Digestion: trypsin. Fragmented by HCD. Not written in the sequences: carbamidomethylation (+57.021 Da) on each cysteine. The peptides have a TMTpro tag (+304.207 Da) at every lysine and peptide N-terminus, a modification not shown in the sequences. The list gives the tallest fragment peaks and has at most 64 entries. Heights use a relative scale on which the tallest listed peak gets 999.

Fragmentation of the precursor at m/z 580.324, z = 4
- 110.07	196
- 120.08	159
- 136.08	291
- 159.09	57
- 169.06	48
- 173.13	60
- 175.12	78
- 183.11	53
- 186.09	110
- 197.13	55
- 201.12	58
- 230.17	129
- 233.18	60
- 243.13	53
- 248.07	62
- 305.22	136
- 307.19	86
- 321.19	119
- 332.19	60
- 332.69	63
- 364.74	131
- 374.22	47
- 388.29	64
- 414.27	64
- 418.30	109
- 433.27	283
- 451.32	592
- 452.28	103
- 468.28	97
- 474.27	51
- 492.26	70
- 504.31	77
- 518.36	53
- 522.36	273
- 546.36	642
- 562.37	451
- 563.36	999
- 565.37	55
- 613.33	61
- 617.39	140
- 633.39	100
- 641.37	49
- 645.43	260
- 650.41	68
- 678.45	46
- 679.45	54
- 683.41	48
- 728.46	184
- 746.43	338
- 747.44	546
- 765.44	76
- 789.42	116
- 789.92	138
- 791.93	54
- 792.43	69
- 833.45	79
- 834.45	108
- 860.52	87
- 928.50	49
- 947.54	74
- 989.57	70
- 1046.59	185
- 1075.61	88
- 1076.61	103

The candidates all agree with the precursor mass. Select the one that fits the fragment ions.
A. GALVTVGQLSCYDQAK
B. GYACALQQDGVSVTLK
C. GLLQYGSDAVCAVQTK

Answer: A
Matched fragment ions of the b and y series: 8 for A, 2 for B and 1 for C.

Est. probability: 0.99
Explained peaks: imm(Y) 136.08; tag ion 305.22; y_4-H2O++ 374.22; b_2 433.27; y_1 451.32; a_3 518.36; y_2 522.36; b_3 546.36; y_3-NH3 633.39; b_4 645.43; y_3 650.41; b_5-H2O 728.46; y_4-H2O 747.44; y_4 765.44; y_5 928.50